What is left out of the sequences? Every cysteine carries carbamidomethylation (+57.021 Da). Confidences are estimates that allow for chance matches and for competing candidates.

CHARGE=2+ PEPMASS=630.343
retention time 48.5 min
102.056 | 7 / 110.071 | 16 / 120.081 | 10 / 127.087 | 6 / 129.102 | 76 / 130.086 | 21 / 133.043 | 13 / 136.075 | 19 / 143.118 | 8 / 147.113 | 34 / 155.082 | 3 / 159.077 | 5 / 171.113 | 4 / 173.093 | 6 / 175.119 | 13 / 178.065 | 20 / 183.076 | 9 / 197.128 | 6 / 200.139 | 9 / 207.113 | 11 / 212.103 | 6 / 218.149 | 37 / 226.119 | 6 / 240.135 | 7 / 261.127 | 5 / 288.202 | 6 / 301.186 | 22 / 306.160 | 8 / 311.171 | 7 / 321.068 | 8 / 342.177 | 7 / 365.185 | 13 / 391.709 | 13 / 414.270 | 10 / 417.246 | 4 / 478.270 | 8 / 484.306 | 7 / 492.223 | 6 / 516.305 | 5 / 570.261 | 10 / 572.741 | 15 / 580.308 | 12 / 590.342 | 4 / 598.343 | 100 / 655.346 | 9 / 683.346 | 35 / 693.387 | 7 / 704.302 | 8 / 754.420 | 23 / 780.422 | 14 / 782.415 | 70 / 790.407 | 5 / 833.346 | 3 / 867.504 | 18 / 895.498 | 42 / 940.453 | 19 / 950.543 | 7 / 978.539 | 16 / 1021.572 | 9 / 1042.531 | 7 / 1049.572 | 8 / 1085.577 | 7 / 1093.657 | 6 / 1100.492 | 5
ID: [+42.0106]-ADRANLVLM[+15.9949]AK
Est. probability: 0.99
Alternatives: n/a
Formula: C53H94N16O17S
Theoretical neutral mass: 1258.6704 Da
Share of listed intensity explained: 64%
Bonds covered: 7 of 10
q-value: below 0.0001
Observed mass: 1258.671 Da
Fragment matches:
147.113	y1
218.149	y2
365.185	y3
478.270	y4
516.305	y9^2+
570.261	b5
683.346	b6
342.177	b6^2+
782.415	b7
391.709	b7^2+
895.498	b8
1042.531	b9
129.102	y1-H2O
130.086	y1-NH3
200.139	y2-H2O
301.186	y3-CH4SO
414.270	y4-CH4SO
484.306	y9-CH4SO^2+
978.539	b9-CH4SO
1049.572	b10-CH4SO
655.346	a6
754.420	a7
867.504	a8
598.343	precursor-CH4SO^2+

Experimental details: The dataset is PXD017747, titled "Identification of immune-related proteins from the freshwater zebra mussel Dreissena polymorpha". The sample was taken from Dreissena polymorpha. Protease: trypsin. Recorded on Q Exactive HF.